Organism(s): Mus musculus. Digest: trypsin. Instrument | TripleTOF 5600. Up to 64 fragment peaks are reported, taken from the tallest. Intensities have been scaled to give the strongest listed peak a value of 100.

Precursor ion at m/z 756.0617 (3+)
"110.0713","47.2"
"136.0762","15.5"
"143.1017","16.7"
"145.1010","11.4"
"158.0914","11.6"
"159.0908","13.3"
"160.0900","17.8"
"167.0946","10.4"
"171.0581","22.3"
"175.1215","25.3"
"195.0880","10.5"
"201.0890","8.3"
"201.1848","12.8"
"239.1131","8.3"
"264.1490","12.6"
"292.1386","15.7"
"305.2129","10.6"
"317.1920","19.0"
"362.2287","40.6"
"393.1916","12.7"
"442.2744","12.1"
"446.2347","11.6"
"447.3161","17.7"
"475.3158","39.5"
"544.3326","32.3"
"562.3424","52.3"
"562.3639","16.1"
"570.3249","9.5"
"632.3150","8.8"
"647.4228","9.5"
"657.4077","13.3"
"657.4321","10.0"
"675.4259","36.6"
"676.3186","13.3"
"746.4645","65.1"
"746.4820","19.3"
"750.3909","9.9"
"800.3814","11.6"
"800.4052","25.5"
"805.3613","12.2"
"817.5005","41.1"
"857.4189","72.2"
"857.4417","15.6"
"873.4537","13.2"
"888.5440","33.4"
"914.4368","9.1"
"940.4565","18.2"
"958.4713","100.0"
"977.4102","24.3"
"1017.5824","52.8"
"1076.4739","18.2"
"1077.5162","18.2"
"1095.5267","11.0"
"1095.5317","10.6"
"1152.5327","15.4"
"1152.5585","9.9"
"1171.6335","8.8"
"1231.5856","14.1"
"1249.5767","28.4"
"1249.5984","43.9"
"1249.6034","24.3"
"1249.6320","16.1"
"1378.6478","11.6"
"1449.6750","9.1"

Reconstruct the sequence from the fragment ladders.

The precursor's neutral mass is 2265.163 Da, given m/z 756.0617 and charge 3+.

y-ion ladder, read starting at the C-terminus, from H2O plus a proton (19.018):
y1 175.1215: +156.1037 = R
y3 317.1920: +142.0705 = possibly A + A
y4 446.2347: +129.0427 = E
y5 632.3150: +186.0803 = W
y7 800.4052: +168.0902 = a gap that may be A + P (this step gives no order)
y8 857.4189: +57.0137 = G
y9 958.4713: +101.0524 = T
y10 1095.5317: +137.0604 = H
y11 1152.5585: +57.0268 = G
y12 1249.6034: +97.0449 = P
y13 1378.6478: +129.0444 = E
y14 1449.6750: +71.0272 = A
Step from the final y ion to the whole peptide (MH+): 816.50 = an unresolved gap

Reading from the N-terminal end, the b series starts at a proton (1.007):
b1 362.2287: +361.2214 = G with the terminal +304.21
b2 475.3158: +113.0871 = L/I
b3 562.3424: +87.0266 = S
b4 675.4259: +113.0835 = L/I
b5 746.4645: +71.0386 = A
b6 817.5005: +71.0360 = A
b7 888.5440: +71.0435 = A
b8 1017.5824: +129.0384 = E

From these steps alone: (+304.21)-GLSLAAAEPGHTG[168.0902]WE[142.0705]R. L = Leu or Ile.

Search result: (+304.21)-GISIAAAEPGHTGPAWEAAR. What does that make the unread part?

The gap of 168.0902 is PA, calculated 168.090.
The gap of 142.0705 is AA, calculated 142.074.
The whole peptide comes to 2265.181 Da, against 2265.163 measured.

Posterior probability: 0.99
Fragment ions: 110.0713 [Imm-H] | 158.0914 [y1-NH3] | 159.0908 [Imm-W] | 175.1215 [y1] | 195.0880 [int GH] | 239.1131 [int HT] | 292.1386 [int PGH] | 305.2129 [intact tag] | 317.1920 [y3] | 362.2287 [b1] | 446.2347 [y4] | 447.3161 [a2] | 475.3158 [b2] | 544.3326 [b3-H2O] | 562.3424 [b3] | 632.3150 [y5] | 657.4321 [b4-H2O] | 675.4259 [b4] | 746.4645 [b5] | 750.3909 [precursor-NH3^3] | 800.4052 [y7] | 817.5005 [b6] | 857.4189 [y8] | 888.5440 [b7] | 940.4565 [y9-H2O] | 958.4713 [y9] | 1017.5824 [b8] | 1077.5162 [y10-H2O] | 1095.5317 [y10] | 1152.5585 [y11] | 1231.5856 [y12-H2O] | 1249.6034 [y12] | 1378.6478 [y13] | 1449.6750 [y14]